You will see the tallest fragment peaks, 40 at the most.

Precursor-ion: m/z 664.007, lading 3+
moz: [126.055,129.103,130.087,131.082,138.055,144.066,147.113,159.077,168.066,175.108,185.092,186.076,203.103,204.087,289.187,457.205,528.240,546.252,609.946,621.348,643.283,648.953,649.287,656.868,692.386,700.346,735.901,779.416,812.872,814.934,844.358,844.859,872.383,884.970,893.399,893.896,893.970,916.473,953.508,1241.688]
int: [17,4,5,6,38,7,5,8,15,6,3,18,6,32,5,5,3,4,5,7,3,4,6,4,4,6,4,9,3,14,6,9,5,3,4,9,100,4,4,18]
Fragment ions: 893.970 = Y0++, 138.055 = HexNAc fragment, 204.087 = HexNAc, 1241.688 = y12, 186.076 = HexNAc-H2O, 168.066 = HexNAc-2H2O, 814.934 = y17++, 779.416 = y16++, 159.077 = b2, 144.066 = HexNAc fragment, 621.348 = y12++, 700.346 = b15++, 131.082 = a2, 130.087 = y1-NH3, 289.187 = y3, 147.113 = y1, 457.205 = b6-H2O, 735.901 = y15++, 692.386 = y14++, 656.868 = y13++, 129.103 = y1-H2O, 546.252 = b7, 528.240 = b7-H2O
Putative peptide: SAASSAAPKQATEQAVAAK + O-linked sugar of composition HexNAc1 (+203.079 Da) (site open)
Match confidence: 0.90
Neutral mass: 1988.999 Da

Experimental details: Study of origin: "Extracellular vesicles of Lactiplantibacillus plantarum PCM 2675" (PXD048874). Experimental condition: organism: Lactiplantibacillus plantarum; strain: PCM 2675; material: extracellular vesicles; medium: MRS agar. Proteolysis was carried out with trypsin. Acquisition instrument: Q Exactive HF.